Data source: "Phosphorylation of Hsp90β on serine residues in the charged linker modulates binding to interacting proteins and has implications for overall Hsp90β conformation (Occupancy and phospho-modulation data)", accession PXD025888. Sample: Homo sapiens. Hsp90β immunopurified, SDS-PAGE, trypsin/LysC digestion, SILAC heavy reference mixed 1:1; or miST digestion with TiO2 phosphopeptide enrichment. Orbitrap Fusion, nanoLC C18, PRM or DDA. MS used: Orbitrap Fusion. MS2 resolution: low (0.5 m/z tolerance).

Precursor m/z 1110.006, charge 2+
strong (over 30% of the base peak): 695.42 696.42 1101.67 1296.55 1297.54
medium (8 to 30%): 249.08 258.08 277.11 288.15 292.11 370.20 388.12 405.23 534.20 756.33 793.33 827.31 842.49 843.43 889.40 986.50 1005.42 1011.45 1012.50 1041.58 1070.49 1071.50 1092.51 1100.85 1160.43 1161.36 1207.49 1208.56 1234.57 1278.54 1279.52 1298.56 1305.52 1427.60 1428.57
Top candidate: none found
Measured neutral mass: 2217.997 Da